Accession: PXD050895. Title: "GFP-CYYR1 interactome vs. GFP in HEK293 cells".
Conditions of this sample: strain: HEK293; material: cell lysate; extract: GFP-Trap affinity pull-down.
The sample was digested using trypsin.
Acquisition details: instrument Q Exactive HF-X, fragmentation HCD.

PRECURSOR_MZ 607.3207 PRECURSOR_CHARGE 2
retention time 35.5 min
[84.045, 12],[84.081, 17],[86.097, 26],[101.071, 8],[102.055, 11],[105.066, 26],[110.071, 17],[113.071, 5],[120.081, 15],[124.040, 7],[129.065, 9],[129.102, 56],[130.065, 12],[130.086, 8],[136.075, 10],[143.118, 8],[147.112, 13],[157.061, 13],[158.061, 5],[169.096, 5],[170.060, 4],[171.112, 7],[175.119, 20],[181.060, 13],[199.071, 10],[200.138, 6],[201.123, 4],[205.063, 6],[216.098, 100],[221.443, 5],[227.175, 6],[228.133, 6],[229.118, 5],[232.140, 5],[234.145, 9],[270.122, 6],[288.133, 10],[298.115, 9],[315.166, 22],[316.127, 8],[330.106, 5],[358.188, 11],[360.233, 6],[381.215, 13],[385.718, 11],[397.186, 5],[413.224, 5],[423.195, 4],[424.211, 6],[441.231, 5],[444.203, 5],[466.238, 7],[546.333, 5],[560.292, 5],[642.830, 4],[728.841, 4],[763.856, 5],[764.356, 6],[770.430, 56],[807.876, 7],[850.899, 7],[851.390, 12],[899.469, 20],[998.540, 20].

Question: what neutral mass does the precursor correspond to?
Take the m/z, subtract 1.00728, multiply what remains by 2, and you get 1212.627 Da.

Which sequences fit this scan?
SQVEPLFTHR - firm

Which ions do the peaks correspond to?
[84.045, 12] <imm E-H2O>,[84.081, 17] <unassigned>,[86.097, 26] <imm L/I>,[101.071, 8] <imm Q>,[102.055, 11] <imm E>,[105.066, 26] <unassigned>,[110.071, 17] <imm H>,[113.071, 5] <unassigned>,[120.081, 15] <imm F>,[124.040, 7] <unassigned>,[129.065, 9] <unassigned>,[129.102, 56] <unassigned>,[130.065, 12] <unassigned>,[130.086, 8] <unassigned>,[136.075, 10] <unassigned>,[143.118, 8] <unassigned>,[147.112, 13] <unassigned>,[157.061, 13] <unassigned>,[158.061, 5] <unassigned>,[169.096, 5] <unassigned>,[170.060, 4] <unassigned>,[171.112, 7] <unassigned>,[175.119, 20] <y1>,[181.060, 13] <unassigned>,[199.071, 10] <b2-NH3>,[200.138, 6] <QV-CO internal>,[201.123, 4] <VE-CO internal>,[205.063, 6] <unassigned>,[216.098, 100] <b2>,[221.443, 5] <unassigned>,[227.175, 6] <unassigned>,[228.133, 6] <QV internal>,[229.118, 5] <VE internal>,[232.140, 5] <unassigned>,[234.145, 9] <unassigned>,[270.122, 6] <unassigned>,[288.133, 10] <unassigned>,[298.115, 9] <unassigned>,[315.166, 22] <b3>,[316.127, 8] <unassigned>,[330.106, 5] <unassigned>,[358.188, 11] <unassigned>,[360.233, 6] <unassigned>,[381.215, 13] <unassigned>,[385.718, 11] <y6++>,[397.186, 5] <unassigned>,[413.224, 5] <y3>,[423.195, 4] <unassigned>,[424.211, 6] <unassigned>,[441.231, 5] <y7-H2O++>,[444.203, 5] <unassigned>,[466.238, 7] <unassigned>,[546.333, 5] <unassigned>,[560.292, 5] <y4>,[642.830, 4] <unassigned>,[728.841, 4] <unassigned>,[763.856, 5] <unassigned>,[764.356, 6] <unassigned>,[770.430, 56] <y6>,[807.876, 7] <unassigned>,[850.899, 7] <unassigned>,[851.390, 12] <unassigned>,[899.469, 20] <y7>,[998.540, 20] <y8>.

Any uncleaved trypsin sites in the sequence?
Count: 0.

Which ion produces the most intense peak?
The peak at m/z 216.098 is the ion b2, which here means the first 2 residues (SQ), charge 1+.

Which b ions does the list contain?
b2 and b3.

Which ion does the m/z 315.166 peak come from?
Ion b3 is the peak at m/z 315.166: the first 3 residues (SQV), charge 1+.